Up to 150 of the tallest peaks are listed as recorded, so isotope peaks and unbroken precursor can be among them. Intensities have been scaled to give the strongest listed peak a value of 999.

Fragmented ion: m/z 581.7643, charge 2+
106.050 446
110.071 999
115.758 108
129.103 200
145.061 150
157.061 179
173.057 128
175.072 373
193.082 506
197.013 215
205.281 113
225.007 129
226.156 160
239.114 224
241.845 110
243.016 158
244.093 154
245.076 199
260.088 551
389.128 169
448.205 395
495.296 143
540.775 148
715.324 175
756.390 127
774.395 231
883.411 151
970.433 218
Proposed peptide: SGDEPKTPASSS
How sure: 99%
Modifications: none | Precursor error: -0.8 ppm | Explained intensity: 60% | Bond coverage: 7 of 11 | Residues the ladder does not order: S1-G2, P5-T7, P8-A9
Ion assignments:
  260.088 b_3
  193.082 y_2
  106.050 y_1
  448.205 y_5
  175.072 y_2-18
  774.395 y_8
  970.433 b_10
  245.076 internal-DE
  715.324 b_7
  389.128 b_4
  226.156 internal-PK
  883.411 b_9
  145.061 b_2
  495.296 internal-PKTPA
  173.057 internal-GD
  756.390 y_8-18

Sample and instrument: The sample derives from Arabidopsis thaliana. The protease here was trypsin. Data were collected on Q Exactive.